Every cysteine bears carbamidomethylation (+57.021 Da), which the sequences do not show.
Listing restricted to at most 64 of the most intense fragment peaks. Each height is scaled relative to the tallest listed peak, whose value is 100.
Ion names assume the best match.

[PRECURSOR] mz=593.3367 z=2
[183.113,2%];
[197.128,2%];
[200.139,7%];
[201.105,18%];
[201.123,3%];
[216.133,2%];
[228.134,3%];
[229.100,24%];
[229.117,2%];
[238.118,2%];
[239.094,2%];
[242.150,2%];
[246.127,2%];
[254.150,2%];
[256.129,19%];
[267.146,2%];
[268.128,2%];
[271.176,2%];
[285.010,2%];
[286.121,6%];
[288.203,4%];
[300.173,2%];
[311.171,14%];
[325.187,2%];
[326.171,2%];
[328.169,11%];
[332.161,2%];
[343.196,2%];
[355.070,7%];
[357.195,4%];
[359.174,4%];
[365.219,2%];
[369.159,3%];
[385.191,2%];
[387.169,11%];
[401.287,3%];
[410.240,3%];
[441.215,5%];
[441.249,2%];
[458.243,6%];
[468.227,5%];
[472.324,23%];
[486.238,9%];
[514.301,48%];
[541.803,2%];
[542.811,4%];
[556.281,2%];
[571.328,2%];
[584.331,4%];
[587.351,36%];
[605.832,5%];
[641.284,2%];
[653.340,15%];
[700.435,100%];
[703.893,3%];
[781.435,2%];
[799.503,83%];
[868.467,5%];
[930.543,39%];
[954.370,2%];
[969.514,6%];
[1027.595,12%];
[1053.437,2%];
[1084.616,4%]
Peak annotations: 288.203 is y2 +LR, 401.287 is y3 +L, 472.324 is y4 +A, 587.351 is y5 +D, 700.435 is y6 +L, 799.503 is y7 +V, 930.543 is y8 +M, 1027.595 is y9 +P, 514.301 is y9++, 1084.616 is y10 +G, 542.811 is y10++, 256.129 is b3 +TGP, 387.169 is b4 +M, 486.238 is b5 +V, 271.176 is y2-NH3, 238.118 is b3-H2O, 369.159 is b4-H2O, 468.227 is b5-H2O, 228.134 is a3, 359.174 is a4, 458.243 is a5, 584.331 is p-H2O++, 201.105 is int. PM-CO, 201.123 is int. LD-CO, 229.100 is int. PM, 229.117 is int. LD, 286.121 is int. GPM, 328.169 is int. PMV, 385.191 is int. GPMV, 441.249 is int. PMVL, 556.281 is int. PMVLD
Best match: TGPMVLDALLR
Conf.: almost certain, 99%
Modified residues: none | Elemental formula: C52H92N14O15S | Calculated monoisotopic mass: 1184.6587 Da | Intensity explained: 81% | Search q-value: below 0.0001 | Organism: Chaetomium thermophilum | Observed mass: 1184.659 Da | Order not shown by the fragments: L10-R11

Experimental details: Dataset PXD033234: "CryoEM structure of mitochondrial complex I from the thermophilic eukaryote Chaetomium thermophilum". The sample comes from Thermochaetoides thermophila. Experimental condition: material: purified mitochondrial complex I. The enzyme used for digestion was trypsin. Spectra from Orbitrap Fusion Lumos, fragmentation method HCD.